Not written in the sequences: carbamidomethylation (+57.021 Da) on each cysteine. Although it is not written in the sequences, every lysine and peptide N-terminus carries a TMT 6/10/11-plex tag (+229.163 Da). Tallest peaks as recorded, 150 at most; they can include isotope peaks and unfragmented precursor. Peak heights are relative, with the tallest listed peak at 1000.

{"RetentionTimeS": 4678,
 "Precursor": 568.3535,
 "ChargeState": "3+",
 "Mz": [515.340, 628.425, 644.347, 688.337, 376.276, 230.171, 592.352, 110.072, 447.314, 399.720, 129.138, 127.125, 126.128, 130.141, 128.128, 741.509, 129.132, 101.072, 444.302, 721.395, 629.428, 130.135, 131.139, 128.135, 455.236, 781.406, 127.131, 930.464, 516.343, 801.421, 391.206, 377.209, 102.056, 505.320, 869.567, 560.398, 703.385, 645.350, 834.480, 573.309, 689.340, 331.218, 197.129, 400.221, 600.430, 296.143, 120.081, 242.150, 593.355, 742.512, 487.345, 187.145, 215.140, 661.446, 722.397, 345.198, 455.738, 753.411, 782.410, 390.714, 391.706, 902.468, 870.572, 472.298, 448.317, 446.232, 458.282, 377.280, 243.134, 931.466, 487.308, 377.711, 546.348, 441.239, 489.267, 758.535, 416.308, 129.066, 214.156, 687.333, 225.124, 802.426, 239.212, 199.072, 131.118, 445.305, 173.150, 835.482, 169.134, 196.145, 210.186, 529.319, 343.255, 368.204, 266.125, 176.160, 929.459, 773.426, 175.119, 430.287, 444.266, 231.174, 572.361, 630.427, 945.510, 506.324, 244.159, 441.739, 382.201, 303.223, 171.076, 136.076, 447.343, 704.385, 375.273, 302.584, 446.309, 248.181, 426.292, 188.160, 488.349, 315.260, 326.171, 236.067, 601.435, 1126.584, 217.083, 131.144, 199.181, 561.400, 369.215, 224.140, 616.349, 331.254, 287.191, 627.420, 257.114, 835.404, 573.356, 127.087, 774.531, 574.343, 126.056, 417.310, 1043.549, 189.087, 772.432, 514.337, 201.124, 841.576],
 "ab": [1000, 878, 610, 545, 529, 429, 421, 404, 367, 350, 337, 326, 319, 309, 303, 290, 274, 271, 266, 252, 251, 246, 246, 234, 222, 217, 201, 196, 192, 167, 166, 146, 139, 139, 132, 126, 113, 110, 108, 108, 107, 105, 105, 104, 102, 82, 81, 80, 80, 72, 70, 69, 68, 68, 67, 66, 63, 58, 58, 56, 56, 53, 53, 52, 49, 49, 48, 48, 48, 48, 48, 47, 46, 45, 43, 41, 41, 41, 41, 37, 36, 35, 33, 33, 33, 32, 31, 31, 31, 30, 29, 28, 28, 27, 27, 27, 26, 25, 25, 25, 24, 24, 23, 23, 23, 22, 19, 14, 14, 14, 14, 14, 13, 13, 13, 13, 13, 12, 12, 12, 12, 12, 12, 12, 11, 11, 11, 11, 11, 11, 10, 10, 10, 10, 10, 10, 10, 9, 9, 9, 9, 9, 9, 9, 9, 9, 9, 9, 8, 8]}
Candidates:
- TLAILQIESEK (confidence 0.99)
Precursor error: +6.1 ppm | Explained intensity: 61% | Bonds covered: 10 of 10 | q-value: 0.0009
Identified fragments: 101.072 = imm Q, 102.056 = imm E, 126.128 = reporter, 127.125 = reporter, 127.131 = reporter, 128.128 = reporter, 128.135 = reporter, 129.132 = reporter, 129.138 = reporter, 130.135 = reporter, 130.141 = reporter, 131.139 = reporter, 131.144 = reporter, 189.087 = ES-CO internal, 199.072 = ES-H2O internal, 214.156 = LQ-CO internal, 215.140 = IE-CO internal, 217.083 = ES internal, 225.124 = IE-H2O internal, 230.171 = tag ion, 231.174 = tag ion 13C, 242.150 = LQ internal, 243.134 = IE internal, 244.159 = y2-H2O^2, 303.223 = a1, 331.218 = b1, 376.276 = y1, 377.280 = y1 13C, 416.308 = a2, 417.310 = a2 13C, 426.292 = b2-H2O, 444.302 = b2, 445.305 = b2 13C, 446.309 = b2 13C2, 487.308 = y2-H2O, 487.345 = a3, 488.349 = a3 13C, 505.320 = y2, 506.324 = y2 13C, 515.340 = b3, 516.343 = b3 13C, 574.343 = y3-H2O, 592.352 = y3, 593.355 = y3 13C, 600.430 = a4, 601.435 = a4 13C, 628.425 = b4, 629.428 = b4 13C, 630.427 = b4 13C2, 703.385 = y4-H2O, 704.385 = y4-H2O 13C, 721.395 = y4, 722.397 = y4 13C, 741.509 = b5, 742.512 = b5 13C, 834.480 = y5, 835.482 = y5 13C, 841.576 = a6, 869.567 = b6, 870.572 = b6 13C, 945.510 = y6-NH3
Another precursor seems to contribute: DIDDLELTLAK [z=3] - 447.314 = y2, 458.282 = b2, 560.398 = y3, 573.309 = b3, 661.446 = y4, 688.337 = b4, 774.531 = y5, 801.421 = b5, 930.464 = b6, 1043.549 = b7

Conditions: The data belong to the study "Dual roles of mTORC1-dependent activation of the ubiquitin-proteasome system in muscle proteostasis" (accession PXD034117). Organism of origin: Mus musculus. Sample conditions: material: skeletal muscle. The proteins had been digested by trypsin. MS used: Q Exactive HF.